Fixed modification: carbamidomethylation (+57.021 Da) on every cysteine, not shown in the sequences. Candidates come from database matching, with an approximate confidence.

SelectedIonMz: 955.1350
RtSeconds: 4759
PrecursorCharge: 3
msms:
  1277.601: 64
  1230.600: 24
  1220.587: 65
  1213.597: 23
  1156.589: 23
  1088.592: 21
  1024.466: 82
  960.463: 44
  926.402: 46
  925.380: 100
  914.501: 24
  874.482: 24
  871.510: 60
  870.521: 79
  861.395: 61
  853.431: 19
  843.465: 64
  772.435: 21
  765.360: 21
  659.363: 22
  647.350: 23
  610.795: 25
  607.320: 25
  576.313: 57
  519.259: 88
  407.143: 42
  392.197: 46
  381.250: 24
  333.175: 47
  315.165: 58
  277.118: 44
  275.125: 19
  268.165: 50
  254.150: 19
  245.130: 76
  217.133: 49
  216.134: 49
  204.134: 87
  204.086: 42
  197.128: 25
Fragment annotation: y2 204.134, y3 333.175, y4 519.259, y6 765.360, y7 925.380, y8 1024.466, y10 1220.587, y10 2+ 610.795, y11 1277.601, b2 216.134, b5 607.320, b8 874.482, y3-H2O 315.165, y7-CH4SO 861.395, y8-CH4SO 960.463, y10-CH4SO 1156.589, y11-CH4SO 1213.597, int PV 197.128, int PF-CO 217.133, int PF 245.130, int GPV 254.150, int PGL 268.165, int PGLI 381.250, int PFF 392.197, int VCM(ox) 407.143
Shortlist:
1. SKPFFPGLITYM(ox)TSGPVVCM(ox)VWEGK (confidence 0.90)
Theoretical neutral mass: 2862.3795 Da
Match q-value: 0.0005
Order not fixed by the main ion series: S1-K2, P3-F5, P6-L8, I9-S14, P16-V17, M20-V21, G24-K25

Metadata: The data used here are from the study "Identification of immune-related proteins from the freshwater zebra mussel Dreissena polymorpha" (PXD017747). The sample under study is from Dreissena polymorpha. Proteolytic enzyme: trypsin. Spectra were acquired on Q Exactive HF.